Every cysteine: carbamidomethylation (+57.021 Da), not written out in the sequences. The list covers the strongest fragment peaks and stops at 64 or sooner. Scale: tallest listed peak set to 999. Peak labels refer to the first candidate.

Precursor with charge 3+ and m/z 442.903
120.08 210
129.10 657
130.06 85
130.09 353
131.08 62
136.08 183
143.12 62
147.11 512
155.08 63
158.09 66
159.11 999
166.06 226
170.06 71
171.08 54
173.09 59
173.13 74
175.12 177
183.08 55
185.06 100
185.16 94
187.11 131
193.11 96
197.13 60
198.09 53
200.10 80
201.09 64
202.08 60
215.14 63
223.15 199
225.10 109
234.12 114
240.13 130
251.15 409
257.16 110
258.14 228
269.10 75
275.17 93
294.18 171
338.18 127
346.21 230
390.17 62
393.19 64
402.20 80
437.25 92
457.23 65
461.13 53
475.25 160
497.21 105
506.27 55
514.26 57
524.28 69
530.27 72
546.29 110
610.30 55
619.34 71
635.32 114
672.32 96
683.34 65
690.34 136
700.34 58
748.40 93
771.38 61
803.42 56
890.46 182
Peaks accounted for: 147.11 -> y1, 275.17 -> y2, 346.21 -> y3, 475.25 -> y4, 546.29 -> y5, 690.34 -> y7, 803.42 -> y8, 890.46 -> y9, 514.26 -> y10++, 187.11 -> b2, 437.25 -> b4, 524.28 -> b5, 129.10 -> y1-H2O, 130.09 -> y1-NH3, 257.16 -> y2-H2O, 258.14 -> y2-NH3, 457.23 -> y4-H2O, 506.27 -> b5-H2O, 159.11 -> a2, 173.09 -> internal-AE-CO, 183.08 -> internal-AE-H2O, 200.10 -> internal-AQ, 201.09 -> internal-AE, 223.15 -> internal-IH-CO, 225.10 -> internal-HS, 251.15 -> internal-IH, 338.18 -> internal-IHS
Top candidate: SVIHSLGSAEAQK (confidence 99%)
Explained intensity: 61%; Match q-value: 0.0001; Protein match: Paternally-expressed gene 3 protein (Peg3, Q3URU2); Protein positions: 663-675; Protein's organism: Mus musculus

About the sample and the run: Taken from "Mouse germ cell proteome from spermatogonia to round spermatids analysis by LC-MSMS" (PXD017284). Organism(s): Mus musculus. Conditions of this sample: material: male germ cells; fraction: fraction 2. Enzyme: trypsin. Peptides were fragmented with HCD and the spectra were recorded on Q Exactive HF.